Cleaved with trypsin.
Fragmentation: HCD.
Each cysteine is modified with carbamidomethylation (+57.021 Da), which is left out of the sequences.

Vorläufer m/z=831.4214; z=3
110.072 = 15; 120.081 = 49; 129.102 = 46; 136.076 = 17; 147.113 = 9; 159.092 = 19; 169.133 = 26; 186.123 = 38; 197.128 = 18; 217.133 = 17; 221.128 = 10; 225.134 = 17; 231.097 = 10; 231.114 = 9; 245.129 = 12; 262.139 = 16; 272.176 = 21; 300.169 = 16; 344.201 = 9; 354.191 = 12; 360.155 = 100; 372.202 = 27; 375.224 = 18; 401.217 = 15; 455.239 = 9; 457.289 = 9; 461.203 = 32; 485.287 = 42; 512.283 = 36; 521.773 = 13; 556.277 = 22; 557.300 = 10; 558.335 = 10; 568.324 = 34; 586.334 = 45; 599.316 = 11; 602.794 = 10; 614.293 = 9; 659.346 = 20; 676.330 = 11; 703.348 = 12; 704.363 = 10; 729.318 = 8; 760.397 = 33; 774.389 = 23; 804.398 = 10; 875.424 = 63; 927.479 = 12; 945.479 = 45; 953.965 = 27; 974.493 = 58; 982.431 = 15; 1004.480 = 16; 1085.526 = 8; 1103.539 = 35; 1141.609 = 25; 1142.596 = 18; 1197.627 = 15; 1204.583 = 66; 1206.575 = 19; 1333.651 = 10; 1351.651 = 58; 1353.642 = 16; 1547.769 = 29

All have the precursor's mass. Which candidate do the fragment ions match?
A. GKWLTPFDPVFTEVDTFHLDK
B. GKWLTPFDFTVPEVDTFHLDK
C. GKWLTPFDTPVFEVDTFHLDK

A
Count the b and y ions that match: 24 for A, 18 for B and 18 for C.

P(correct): 0.99
Peak labels: 147.113 -> y1, 262.139 -> y2, 375.224 -> y3, 512.283 -> y4, 659.346 -> y5, 760.397 -> y6, 875.424 -> y7, 974.493 -> y8, 1103.539 -> y9, 1204.583 -> y10, 602.794 -> y10^2, 1351.651 -> y11, 676.330 -> y11^2, 1547.769 -> y13, 774.389 -> y13^2, 953.965 -> y16^2, 1004.480 -> y17^2, 186.123 -> b2, 372.202 -> b3, 485.287 -> b4, 586.334 -> b5, 945.479 -> b8, 521.773 -> b9^2, 1141.609 -> b10, 129.102 -> y1-H2O, 1085.526 -> y9-H2O, 1333.651 -> y11-H2O, 354.191 -> b3-H2O, 568.324 -> b5-H2O, 927.479 -> b8-H2O, 457.289 -> a4, 558.335 -> a5, 169.133 -> int PV-CO, 197.128 -> int PV, 217.133 -> int PF-CO, 231.097 -> int TE, 245.129 -> int PF, 272.176 -> int WL-CO, 300.169 -> int WL, 360.155 -> int PFD, 401.217 -> int WLT, 461.203 -> int TPFD, 556.277 -> int PFDPV, 703.348 -> int PFDPVF, 110.072 -> Imm-H, 120.081 -> Imm-F, 159.092 -> Imm-W